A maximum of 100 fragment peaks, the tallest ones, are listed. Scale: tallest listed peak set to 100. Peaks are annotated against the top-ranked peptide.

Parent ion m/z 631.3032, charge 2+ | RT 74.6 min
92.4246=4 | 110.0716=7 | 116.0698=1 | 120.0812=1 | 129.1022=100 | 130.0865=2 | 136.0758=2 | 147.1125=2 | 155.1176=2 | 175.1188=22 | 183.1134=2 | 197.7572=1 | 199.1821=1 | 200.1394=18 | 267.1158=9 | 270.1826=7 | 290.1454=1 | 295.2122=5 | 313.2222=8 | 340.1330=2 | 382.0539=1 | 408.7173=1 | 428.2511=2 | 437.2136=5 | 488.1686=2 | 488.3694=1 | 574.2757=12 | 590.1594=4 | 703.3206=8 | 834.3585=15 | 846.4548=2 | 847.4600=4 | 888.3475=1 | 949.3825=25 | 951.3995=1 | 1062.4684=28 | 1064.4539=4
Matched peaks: 175.1188: y1, 290.1454: y2, 437.2136: y3, 574.2757: y4, 703.3206: y5, 834.3585: y6, 949.3825: y7, 1062.4684: y8, 200.1394: b2, 313.2222: b3, 428.2511: b4, 183.1134: b2-NH3, 295.2122: b3-H2O, 110.0716: Imm-H, 120.0812: Imm-F
Proposed sequence: AKLDMEHFDR [almost certain, 99%]
Mods: none
Chemical formula: C54H84N16O17S
Intensity explained: 51%
Backbone bonds with an ion: 8 of 9
Protein match: Bifunctional DNA-directed RNA polymerase subunit beta-beta' (rpoBC, O25806)
Location: 964-973
Taxon: Helicobacter pylori

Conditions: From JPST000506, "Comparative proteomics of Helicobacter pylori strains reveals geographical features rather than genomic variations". Peptides were produced with trypsin as the protease.